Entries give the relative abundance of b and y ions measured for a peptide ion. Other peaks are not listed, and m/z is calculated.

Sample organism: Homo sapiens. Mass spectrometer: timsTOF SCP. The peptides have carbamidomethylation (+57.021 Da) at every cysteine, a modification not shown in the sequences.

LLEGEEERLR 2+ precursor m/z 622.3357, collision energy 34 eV
1. 227.18:89 (b2)
2. 288.20:95 (y2)
3. 356.22:81 (b3)
4. 444.30:66 (y3)
5. 542.28:47 (b5)
6. 573.35:75 (y4)
7. 671.32:67 (b6)
8. 702.39:50 (y5)
9. 800.37:35 (b7)
10. 831.43:100 (y6)
11. 888.45:66 (y7)
12. 956.47:81 (b8)
13. 1017.50:99 (y8)
14. 1069.55:55 (b9)

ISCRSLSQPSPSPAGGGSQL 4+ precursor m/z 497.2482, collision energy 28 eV
1. 347.19:88 (y3)
2. 404.21:100 (y4)
3. 466.73:80 (b8++)
4. 518.26:72 (y6)
5. 607.30:95 (b11++)
6. 717.37:39 (b6)
7. 893.43:55 (y18++)

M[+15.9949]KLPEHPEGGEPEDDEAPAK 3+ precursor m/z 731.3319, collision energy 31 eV
1. 276.14:98 (b2)
2. 315.20:13 (y3)
3. 386.24:44 (y4)
4. 389.22:100 (b3)
5. 486.22:69 (y9++)
6. 489.74:70 (b8++)
7. 515.28:77 (y5)
8. 518.25:96 (b9++)
9. 611.28:68 (b11++)
10. 615.32:44 (b5)
11. 630.31:36 (y6)
12. 720.81:90 (y14++)
13. 724.33:48 (b13++)
14. 745.34:65 (y7)
15. 752.38:81 (b6)
16. 781.84:42 (b14++)
17. 839.36:41 (b15++)
18. 874.38:52 (y8)
19. 903.88:71 (b16++)
20. 939.40:55 (b17++)
21. 958.93:52 (y18++)
22. 971.43:55 (y9)

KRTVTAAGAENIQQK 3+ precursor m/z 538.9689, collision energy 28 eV
1. 275.17:72 (y2)
2. 329.21:88 (b6++)
3. 364.72:97 (b7++)
4. 403.23:56 (y3)
5. 428.75:67 (b9++)
6. 479.75:100 (y9++)
7. 485.32:58 (b4)
8. 493.27:72 (b10++)
9. 516.31:56 (y4)
10. 550.30:47 (b11++)
11. 586.37:96 (b5)
12. 606.84:80 (b12++)
13. 630.36:68 (y5)
14. 657.40:48 (b6)
15. 670.87:61 (b13++)
16. 728.44:41 (b7)
17. 734.90:36 (b14++)
18. 759.40:54 (y6)
19. 785.46:54 (b8)
20. 830.44:29 (y7)
21. 856.50:54 (b9)
22. 887.46:62 (y8)
23. 958.50:48 (y9)
24. 985.54:28 (b10)
25. 1029.53:57 (y10)

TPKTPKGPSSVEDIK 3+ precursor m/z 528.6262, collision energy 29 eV
1. 260.20:45 (y2)
2. 327.20:33 (b3)
3. 355.71:54 (b7++)
4. 375.22:26 (y3)
5. 404.24:73 (b8++)
6. 428.25:55 (b4)
7. 437.73:36 (y8++)
8. 504.27:25 (y4)
9. 525.30:30 (b5)
10. 530.29:52 (y10++)
11. 540.81:39 (b11++)
12. 578.81:66 (y11++)
13. 603.33:30 (y5)
14. 605.33:47 (b12++)
15. 629.34:43 (y12++)
16. 653.40:27 (b6)
17. 662.84:100 (b13++)
18. 690.37:17 (y6)
19. 693.39:39 (y13++)
20. 710.42:45 (b7)
21. 719.38:32 (b14++)
22. 741.91:36 (y14++)
23. 777.40:39 (y7)
24. 874.45:24 (y8)
25. 894.50:4 (b9)
26. 1059.57:30 (y10)

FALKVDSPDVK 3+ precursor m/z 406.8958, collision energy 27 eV
1. 332.20:89 (b3)
2. 361.21:84 (y3)
3. 444.25:60 (y8++)
4. 458.26:57 (y4)
5. 536.31:100 (y10++)
6. 545.29:64 (y5)
7. 660.32:94 (y6)
8. 759.39:39 (y7)
9. 887.48:54 (y8)

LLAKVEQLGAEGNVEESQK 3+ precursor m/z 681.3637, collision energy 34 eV
1. 227.18:63 (b2)
2. 360.18:87 (y6++)
3. 362.20:87 (y3)
4. 476.79:82 (b9++)
5. 491.25:63 (y4)
6. 512.31:74 (b10++)
7. 525.38:32 (b5)
8. 574.26:83 (y11++)
9. 620.29:94 (y5)
10. 654.42:49 (b6)
11. 711.90:100 (b14++)
12. 782.48:73 (b7)
13. 833.40:7 (y7)
14. 890.42:75 (y8)
15. 895.56:65 (b8)
16. 908.46:59 (y17++)
17. 952.58:74 (b9)
18. 1019.46:46 (y9)
19. 1023.62:52 (b10)
20. 1090.50:45 (y10)

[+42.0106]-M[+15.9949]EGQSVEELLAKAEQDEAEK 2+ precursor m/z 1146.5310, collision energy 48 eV
1. 476.24:11 (y4)
2. 504.18:33 (b4)
3. 591.21:48 (b5)
4. 690.28:100 (b6)
5. 719.32:70 (y6)
6. 819.32:77 (b7)
7. 919.40:86 (y8)
8. 948.36:88 (b8)
9. 1047.50:38 (y9)
10. 1061.45:24 (b9)
11. 1118.53:49 (y10)
12. 1231.62:56 (y11)

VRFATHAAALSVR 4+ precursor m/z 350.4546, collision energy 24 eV
1. 274.19:34 (y2)
2. 356.70:100 (b6++)
3. 361.22:60 (y3)
4. 392.22:98 (b7++)
5. 427.74:95 (b8++)
6. 463.25:52 (b9++)
7. 474.28:75 (b4)
8. 474.30:34 (y4)
9. 575.33:52 (b5)
10. 616.38:63 (y6)
11. 712.39:71 (b6)

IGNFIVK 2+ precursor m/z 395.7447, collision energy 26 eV
1. 285.16:31 (b3)
2. 359.27:8 (y3)
3. 432.22:17 (b4)
4. 506.33:31 (y4)
5. 545.31:18 (b5)
6. 620.38:25 (y5)
7. 677.40:100 (y6)

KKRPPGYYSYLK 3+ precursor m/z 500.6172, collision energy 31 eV
1. 260.20:80 (y2)
2. 414.25:35 (b7++)
3. 495.78:83 (b8++)
4. 510.29:36 (y4)
5. 539.30:55 (b9++)
6. 620.83:92 (b10++)
7. 622.33:100 (y10++)
8. 673.36:45 (y5)
9. 686.37:92 (y11++)
10. 827.49:48 (b7)
11. 893.44:38 (y7)
12. 1087.55:31 (y9)